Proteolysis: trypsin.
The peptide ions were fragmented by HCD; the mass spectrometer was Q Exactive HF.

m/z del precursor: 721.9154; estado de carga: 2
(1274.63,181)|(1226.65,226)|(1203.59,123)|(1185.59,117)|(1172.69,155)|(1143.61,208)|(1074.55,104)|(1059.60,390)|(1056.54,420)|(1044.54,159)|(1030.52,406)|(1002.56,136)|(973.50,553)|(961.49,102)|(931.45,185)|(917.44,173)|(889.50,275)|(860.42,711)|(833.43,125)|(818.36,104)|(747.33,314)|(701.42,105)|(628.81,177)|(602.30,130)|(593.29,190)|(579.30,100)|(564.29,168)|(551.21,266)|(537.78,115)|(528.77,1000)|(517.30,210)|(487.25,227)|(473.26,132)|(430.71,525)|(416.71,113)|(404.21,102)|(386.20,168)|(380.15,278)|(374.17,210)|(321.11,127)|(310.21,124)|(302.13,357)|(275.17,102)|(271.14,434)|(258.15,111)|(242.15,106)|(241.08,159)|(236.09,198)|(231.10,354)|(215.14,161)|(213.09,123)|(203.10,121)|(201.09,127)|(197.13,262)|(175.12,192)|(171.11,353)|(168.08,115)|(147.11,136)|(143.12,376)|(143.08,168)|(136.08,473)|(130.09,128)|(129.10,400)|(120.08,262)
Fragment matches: 147.11 [y1 +K], 275.17 [y2 +Q], 404.21 [y3 +E], 517.30 [y4 +I], 701.42 [y6 +AI], 889.50 [y8 +ST], 1059.60 [y10 +GL], 1172.69 [y11 +L], 143.08 [b2 +AA], 271.14 [b3 +Q], 129.10 [y1-H2O], 130.09 [y1-NH3], 258.15 [y2-NH3], 386.20 [y3-H2O]
Candidate peptides:
1. AAQLGLSTAIIEQK, probability 99%
Mods: none
Molecular formula: C63H111N17O21
Monoisotopic mass: 1441.8140 Da
Intensity explained: 19%
Bonds covered: 9 of 13
Precursor neutral mass: 1441.816 Da
Residues the ladder does not order: G5-L6, S7-T8, A9-I10